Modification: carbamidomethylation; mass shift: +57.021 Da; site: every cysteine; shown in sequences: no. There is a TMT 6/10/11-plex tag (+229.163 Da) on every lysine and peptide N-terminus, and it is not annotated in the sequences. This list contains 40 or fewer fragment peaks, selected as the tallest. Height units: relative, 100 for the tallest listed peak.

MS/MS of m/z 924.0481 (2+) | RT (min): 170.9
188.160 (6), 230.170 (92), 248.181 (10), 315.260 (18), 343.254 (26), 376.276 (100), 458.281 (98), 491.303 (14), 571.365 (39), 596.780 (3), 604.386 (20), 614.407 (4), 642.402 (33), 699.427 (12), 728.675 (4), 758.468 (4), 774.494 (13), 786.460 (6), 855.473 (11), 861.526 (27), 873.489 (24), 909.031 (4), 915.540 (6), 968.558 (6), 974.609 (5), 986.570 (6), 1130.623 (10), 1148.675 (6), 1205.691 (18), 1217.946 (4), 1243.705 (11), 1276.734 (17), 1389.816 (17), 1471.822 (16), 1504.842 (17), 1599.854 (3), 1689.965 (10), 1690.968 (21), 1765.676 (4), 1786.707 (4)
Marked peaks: 376.276 (y1 +K); 491.303 (y2 +D); 604.386 (y3 +L); 774.494 (y5 +GI); 861.526 (y6 +S); 974.609 (y7 +L); 1148.675 (y9 +SS); 1205.691 (y10 +G); 1276.734 (y11 +A); 1389.816 (y12 +L); 1504.842 (y13 +D); 343.254 (b1 +I); 458.281 (b2 +D); 571.365 (b3 +L); 642.402 (b4 +A); 699.427 (b5 +G); 786.460 (b6 +S); 873.489 (b7 +S); 986.570 (b8 +L); 1130.623 (b10 +SG); 1243.705 (b11 +I); 1471.822 (b13 +LD); 855.473 (b7-H2O); 968.558 (b8-H2O); 315.260 (a1); 614.407 (a4); 915.540 (precursor-NH3²⁺); 230.170 (whole tag)
Proposed sequence: IDLAGSSLSGILDK - confident
Formula: C76[13C]8H145N17[15N]2O26
Error: -0.0 ppm
Share of listed intensity explained: 90%
Cleavages seen: 13 of 13
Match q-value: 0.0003
Protein's organism: Homo sapiens
Neutral mass: 1846.082 Da

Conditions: The origin of the sample is Homo sapiens. Conditions of this sample: material: lung tissue; clinical group: never-smoker lung adenocarcinoma without EGFR or ALK alteration; extract: tryptic peptides, high-pH reversed-phase fraction, global proteome; fraction: 15. The digest was prepared with trypsin. Recorded with HCD fragmentation (instrument: Q Exactive).